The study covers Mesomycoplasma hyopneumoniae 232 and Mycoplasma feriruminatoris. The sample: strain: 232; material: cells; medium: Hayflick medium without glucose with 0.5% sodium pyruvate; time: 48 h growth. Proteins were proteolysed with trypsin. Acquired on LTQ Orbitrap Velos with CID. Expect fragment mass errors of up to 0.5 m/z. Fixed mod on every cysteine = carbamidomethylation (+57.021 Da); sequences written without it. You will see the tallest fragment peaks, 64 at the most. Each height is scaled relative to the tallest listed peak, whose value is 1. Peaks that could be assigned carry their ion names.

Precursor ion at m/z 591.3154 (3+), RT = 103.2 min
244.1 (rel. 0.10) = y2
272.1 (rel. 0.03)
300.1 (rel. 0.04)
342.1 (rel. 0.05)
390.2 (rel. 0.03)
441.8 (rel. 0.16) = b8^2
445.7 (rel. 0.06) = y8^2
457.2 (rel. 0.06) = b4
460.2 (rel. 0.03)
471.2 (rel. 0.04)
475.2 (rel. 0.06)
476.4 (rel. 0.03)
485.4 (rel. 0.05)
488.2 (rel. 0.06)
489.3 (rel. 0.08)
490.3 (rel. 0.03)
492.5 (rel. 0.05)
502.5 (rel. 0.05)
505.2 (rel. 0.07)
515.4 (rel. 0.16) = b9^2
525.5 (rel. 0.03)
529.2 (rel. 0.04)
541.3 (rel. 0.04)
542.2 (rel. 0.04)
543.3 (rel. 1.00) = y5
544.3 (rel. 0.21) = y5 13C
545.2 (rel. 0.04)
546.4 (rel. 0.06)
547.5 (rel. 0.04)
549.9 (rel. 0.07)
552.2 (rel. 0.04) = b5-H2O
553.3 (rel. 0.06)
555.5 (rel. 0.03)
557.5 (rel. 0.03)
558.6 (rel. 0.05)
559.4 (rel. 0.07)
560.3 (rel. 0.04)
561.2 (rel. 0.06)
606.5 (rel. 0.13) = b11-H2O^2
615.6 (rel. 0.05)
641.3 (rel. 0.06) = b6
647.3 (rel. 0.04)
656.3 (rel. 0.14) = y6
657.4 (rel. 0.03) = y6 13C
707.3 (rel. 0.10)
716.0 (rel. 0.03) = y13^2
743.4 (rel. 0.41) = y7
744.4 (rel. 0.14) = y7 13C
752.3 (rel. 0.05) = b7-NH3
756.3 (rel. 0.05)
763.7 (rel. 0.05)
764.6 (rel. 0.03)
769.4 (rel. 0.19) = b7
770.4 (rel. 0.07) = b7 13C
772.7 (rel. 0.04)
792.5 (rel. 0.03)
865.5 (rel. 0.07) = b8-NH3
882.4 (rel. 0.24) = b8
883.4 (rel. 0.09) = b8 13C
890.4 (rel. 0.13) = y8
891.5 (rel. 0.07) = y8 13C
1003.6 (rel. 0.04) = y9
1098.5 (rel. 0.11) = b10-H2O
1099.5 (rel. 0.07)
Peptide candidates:
#1 NNLDIAQLFSLPSDPK - 99%
Modified residues: none
Chemical formula: C79H126N20O26
Calculated monoisotopic mass: 1770.9152 Da
Share of listed intensity explained: 67%
Cleavages seen: 9 of 15
Taxon: Mesomycoplasma hyopneumoniae
Residues whose order the peaks leave open: N1-L3, I5-A6, P12-D14, P15-K16